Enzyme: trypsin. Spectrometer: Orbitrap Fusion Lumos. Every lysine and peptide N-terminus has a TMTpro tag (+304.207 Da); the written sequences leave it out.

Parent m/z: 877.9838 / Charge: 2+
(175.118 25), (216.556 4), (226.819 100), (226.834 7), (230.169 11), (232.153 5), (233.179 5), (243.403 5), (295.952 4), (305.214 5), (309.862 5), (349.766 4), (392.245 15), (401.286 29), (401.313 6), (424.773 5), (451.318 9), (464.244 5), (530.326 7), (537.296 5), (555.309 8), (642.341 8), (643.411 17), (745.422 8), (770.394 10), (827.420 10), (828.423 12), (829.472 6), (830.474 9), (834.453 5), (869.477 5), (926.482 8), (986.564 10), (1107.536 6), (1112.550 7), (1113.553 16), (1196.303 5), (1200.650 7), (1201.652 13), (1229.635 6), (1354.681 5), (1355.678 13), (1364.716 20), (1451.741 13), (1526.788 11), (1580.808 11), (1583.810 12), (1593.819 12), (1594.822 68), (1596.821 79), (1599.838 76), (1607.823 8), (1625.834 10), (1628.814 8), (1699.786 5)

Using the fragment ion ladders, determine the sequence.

Neutral precursor mass: 1753.953 Da, from m/z 877.9838 at charge 2+.

Here is the y series, read from the C-terminus and starting from water plus a proton (19.018):
y1 175.118: +156.100 = R
y3 401.286: +226.168 = a gap consistent with L/I + L/I
y4 530.326: +129.040 = E
y5 643.411: +113.085 = L/I
y? 829.472: +186.061 = a gap consistent with W, or A + D, or E + G
y? 1200.650: +371.178 = unidentified residues
From the last y ion up to MH+: 554.31 = a gap consistent with S + Y, after taking off the terminal +304.21

The b series goes from the N-terminus, and its starting value is a proton (1.007):
b1 392.245: +391.238 = S with the terminal +304.21
b2 555.309: +163.064 = Y
b3 642.341: +87.032 = S
b4 770.394: +128.053 = Q
b5 827.420: +57.026 = G
b6 926.482: +99.062 = V
b? 1112.550: +186.068 = a gap consistent with W, or A + D, or E + G
b? 1354.681: +242.131 = a gap consistent with E + L/I
Last b ion to MH+ minus water: 382.27 = unidentified residues

From these steps alone: SYSQGV(186.068 Da)LE(226.168 Da)R. Leu and Ile weigh the same, so both are written L.

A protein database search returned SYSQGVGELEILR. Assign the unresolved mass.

186.068 Da is GE, whose residues add up to 186.064.
226.168 Da is IL, whose residues add up to 226.168.
The peptide's calculated mass is 1753.954 Da.

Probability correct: 99%
Assignments: 175.118 -> y1 | 401.286 -> y3 | 530.326 -> y4 | 643.411 -> y5 | 829.472 -> y7 | 1200.650 -> y11 | 392.245 -> b1 | 555.309 -> b2 | 642.341 -> b3 | 770.394 -> b4 | 827.420 -> b5 | 926.482 -> b6 | 1112.550 -> b8 | 1354.681 -> b10 | 537.296 -> b2-H2O | 869.477 -> precursor-NH3 2+ | 305.214 -> tag ion